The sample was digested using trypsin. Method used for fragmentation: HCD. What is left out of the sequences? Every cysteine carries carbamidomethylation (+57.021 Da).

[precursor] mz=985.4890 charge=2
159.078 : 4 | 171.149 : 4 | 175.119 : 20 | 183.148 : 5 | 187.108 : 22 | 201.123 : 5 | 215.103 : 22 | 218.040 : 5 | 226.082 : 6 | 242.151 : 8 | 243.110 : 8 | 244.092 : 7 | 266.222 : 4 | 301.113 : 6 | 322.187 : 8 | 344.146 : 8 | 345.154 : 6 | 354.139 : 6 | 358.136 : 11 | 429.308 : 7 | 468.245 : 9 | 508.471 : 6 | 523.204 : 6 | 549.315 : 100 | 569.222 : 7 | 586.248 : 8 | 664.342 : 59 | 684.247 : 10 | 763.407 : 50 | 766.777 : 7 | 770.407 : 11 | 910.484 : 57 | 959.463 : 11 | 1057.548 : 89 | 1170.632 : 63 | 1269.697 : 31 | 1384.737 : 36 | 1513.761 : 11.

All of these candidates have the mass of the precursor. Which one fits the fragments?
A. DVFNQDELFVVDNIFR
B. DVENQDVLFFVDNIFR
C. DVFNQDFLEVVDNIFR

The answer is DVENQDVLFFVDNIFR, option B. b and y ions matched in the spectrum: 6 for A, 13 for B and 6 for C.

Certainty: 99%
Explained peaks: y4 at 549.315, y8 at 1057.548, y9 at 1170.632, y5 at 664.342, y7 at 910.484, y6 at 763.407, y11 at 1384.737, y10 at 1269.697, b2 at 215.103, a2 at 187.108, y1 at 175.119, int NQD at 358.136, b6-NH3 at 684.247, b5 at 586.248, int NQ at 243.110, y2 at 322.187, b3 at 344.146, b5-NH3 at 569.222, int EN at 244.092, int EN-H2O at 226.082